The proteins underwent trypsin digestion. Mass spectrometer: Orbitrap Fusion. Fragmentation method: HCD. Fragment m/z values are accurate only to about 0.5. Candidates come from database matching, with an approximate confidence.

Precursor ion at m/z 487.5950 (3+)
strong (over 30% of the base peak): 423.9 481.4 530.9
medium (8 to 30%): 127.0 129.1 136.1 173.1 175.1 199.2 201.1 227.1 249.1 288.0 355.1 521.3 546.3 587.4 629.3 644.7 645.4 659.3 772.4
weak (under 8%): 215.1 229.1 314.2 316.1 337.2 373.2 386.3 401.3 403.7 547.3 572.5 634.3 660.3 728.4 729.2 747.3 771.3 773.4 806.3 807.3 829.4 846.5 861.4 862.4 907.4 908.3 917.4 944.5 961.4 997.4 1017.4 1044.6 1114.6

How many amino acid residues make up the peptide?
The peptide has 13 residues.

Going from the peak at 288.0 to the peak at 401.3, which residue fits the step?
Between the peaks lies a gap of 113.3, matching leucine or isoleucine (L/I), for which the residue mass is 113.1.

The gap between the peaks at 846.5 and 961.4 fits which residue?
The difference is 114.9, which corresponds to aspartate (D), residue mass 115.0.

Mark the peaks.
173.1 -> b2, 175.1 -> y1, 201.1 -> b4 2+, 249.1 -> y6 3+, 288.0 -> b3, 314.2 -> y2-NH3, 401.3 -> b4, 423.9 -> y7 2+, 481.4 -> y8 2+, 530.9 -> y9 2+, 587.4 -> y10 2+, 629.3 -> y5-NH3, 644.7 -> y11 2+, 846.5 -> y7, 944.5 -> y8-NH3, 961.4 -> y8

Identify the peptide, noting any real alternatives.
1) GDDIVDTVTLTRR (prob. 99%)

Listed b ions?
b2, b3 and b4.

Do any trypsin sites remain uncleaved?
The missed-cleavage count is 1, with no cut after R12.

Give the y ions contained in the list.
y1, y6, y7, y8, y9, y10 and y11.